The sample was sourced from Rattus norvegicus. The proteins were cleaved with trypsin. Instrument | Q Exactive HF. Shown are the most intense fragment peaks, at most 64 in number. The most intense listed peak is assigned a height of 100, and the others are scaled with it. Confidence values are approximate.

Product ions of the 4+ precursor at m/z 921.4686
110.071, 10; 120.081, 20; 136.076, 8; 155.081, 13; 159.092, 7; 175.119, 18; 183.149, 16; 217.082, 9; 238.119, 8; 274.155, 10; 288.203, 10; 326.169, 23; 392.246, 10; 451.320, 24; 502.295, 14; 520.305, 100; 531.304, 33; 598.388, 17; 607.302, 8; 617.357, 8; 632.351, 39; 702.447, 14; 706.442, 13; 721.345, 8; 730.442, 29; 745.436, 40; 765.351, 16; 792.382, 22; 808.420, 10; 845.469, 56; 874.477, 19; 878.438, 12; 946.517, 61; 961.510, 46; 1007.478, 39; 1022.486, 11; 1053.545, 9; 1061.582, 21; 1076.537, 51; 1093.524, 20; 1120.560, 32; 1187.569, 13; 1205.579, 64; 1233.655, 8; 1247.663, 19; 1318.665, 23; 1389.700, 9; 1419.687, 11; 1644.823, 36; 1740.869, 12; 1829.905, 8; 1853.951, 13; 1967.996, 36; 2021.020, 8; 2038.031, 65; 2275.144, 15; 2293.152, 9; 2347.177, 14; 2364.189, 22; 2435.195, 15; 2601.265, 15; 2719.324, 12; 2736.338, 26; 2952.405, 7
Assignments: 175.119 = y1 +R | 288.203 = y2 +L | 531.304 = y4 +GW | 632.351 = y5 +T | 745.436 = y6 +L | 874.477 = y7 +E | 961.510 = y8 +S | 1076.537 = y9 +D | 1205.579 = y10 +E | 1318.665 = y11 +I | 1389.700 = y12 +A | 1644.823 = y15 +PGT | 1829.905 = y17 +NA | 1419.687 = y26++ | 392.246 = b1 +[TMTpro]-S | 520.305 = b2 +Q | 617.357 = b3 +P | 730.442 = b4 +I | 845.469 = b5 +D | 946.517 = b6 +T | 1247.663 = b9 +PGF | 1740.869 = b13 | 1853.951 = b14 +L | 1967.996 = b15 +N | 1187.569 = y10-H2O | 2719.324 = y25-H2O | 502.295 = b2-H2O | 2021.020 = b16-H2O | 2347.177 = b20-H2O | 702.447 = a4 | 155.081 = internal PG | 217.082 = internal DT | 326.169 = internal PID | 607.302 = internal PVC[Carbamidomethyl]HL | 721.345 = internal PVC[Carbamidomethyl]HLN | 110.071 = Imm-H | 120.081 = Imm-F | 159.092 = Imm-W
Candidates: {"[TMTpro]-SQPIDTPGFPVC[Carbamidomethyl]HLNAPGTAIEDSELTGWLR": 0.99}
Modified residues: a TMTpro tag on the N-terminus and carbamidomethylation on C12
Calculated mass: 3681.8422 Da
Matched intensity: 66%
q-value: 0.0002
Precursor neutral mass: 3681.845 Da